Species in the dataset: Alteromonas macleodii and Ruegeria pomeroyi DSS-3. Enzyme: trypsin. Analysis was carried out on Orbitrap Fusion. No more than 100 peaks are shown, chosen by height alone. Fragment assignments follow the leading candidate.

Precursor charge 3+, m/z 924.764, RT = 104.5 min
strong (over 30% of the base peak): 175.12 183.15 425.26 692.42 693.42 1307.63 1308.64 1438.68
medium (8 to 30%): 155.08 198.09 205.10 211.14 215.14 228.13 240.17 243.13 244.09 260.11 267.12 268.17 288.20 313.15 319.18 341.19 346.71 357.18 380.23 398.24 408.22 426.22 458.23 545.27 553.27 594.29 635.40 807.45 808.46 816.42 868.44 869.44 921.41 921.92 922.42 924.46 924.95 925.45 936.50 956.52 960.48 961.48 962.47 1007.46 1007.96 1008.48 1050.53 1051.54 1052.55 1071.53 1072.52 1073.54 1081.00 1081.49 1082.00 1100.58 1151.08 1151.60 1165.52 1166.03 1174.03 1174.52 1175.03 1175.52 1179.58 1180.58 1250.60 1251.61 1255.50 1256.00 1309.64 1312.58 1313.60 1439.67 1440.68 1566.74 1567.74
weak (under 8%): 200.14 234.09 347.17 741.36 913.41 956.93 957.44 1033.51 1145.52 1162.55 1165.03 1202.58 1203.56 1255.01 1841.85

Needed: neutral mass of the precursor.
By the relation M = (m/z − 1.00728) × 3, M is 2771.270 Da.

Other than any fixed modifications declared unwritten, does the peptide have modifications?
Modifications to report: none.

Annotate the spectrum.
175.12	y1
288.20	y2
425.26	y3
635.40	y5
692.42	y6
346.71	y6(2+)
807.45	y7
936.50	y8
1050.53	y9
1179.58	y10
1250.60	y11
1307.63	y12
1438.68	y13
1566.74	y14
1841.85	y17
921.41	y17(2+)
956.93	y18(2+)
1007.46	y19(2+)
1081.00	y20(2+)
1145.52	y21(2+)
1174.03	y22(2+)
313.15	b4
1033.51	y9-NH3
1162.55	y10-NH3
1165.03	y22-H2O(2+)
198.09	b3-H2O
408.22	b5-H2O
594.29	b7-H2O
741.36	b8-H2O
155.08	int(GP)
183.15	int(PI-CO)
211.14	int(PI)
244.09	int(EN)
260.11	int(MQ)
268.17	int(GPI)
693.42	y6 13C
808.46	y7 13C
1007.96	y19(2+) 13C
1051.54	y9 13C
1081.49	y20(2+) 13C
1082.00	y20(2+) 13C2
1174.52	y22(2+) 13C
1175.03	y22(2+) 13C2
1180.58	y10 13C
1251.61	y11 13C
1308.64	y12 13C
1309.64	y12 13C2
1439.67	y13 13C
1440.68	y13 13C2
1567.74	y14 13C

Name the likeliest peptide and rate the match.
GTGPIGEFTAGSMQMGAENEDGPIHIR (0.99)

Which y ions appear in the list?
y1, y2, y3, y5, y6, y7, y8, y9, y10, y11, y12, y13, y14, y17, y18, y19, y20, y21 and y22.

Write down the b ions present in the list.
b4.